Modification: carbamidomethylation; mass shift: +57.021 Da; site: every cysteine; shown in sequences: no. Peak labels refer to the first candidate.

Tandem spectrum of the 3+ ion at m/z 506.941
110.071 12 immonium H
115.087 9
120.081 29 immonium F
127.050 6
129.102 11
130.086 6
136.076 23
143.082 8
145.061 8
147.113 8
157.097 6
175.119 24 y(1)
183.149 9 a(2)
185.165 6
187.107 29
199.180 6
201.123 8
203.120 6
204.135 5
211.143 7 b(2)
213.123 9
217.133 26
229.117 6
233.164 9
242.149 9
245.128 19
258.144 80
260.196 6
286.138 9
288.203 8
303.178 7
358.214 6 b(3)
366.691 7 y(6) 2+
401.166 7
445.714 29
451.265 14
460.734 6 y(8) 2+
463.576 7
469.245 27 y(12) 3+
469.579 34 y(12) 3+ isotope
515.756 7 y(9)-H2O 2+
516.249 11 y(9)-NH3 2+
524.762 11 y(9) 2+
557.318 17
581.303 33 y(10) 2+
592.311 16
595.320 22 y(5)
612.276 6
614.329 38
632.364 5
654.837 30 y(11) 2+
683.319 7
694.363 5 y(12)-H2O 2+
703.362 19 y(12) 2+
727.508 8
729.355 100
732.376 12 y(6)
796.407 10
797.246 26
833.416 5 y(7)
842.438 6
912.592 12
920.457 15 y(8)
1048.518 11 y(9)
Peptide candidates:
1) IPFLQSTHSFSVR	0.99
Formula: C70H107N19O19
Theoretical neutral mass: 1517.7991 Da
Explained intensity: 35%
Cleavages seen: 9 of 12
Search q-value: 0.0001
Stretches of unproven order: S9-V12

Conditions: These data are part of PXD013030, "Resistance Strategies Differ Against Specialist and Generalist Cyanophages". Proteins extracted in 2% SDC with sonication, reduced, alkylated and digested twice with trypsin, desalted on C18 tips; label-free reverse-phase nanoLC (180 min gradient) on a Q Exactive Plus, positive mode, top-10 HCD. Sample conditions: organism: Synechococcus; treatment: cyanophage infection. Proteolysis was carried out with trypsin. Fragmentation technique: HCD.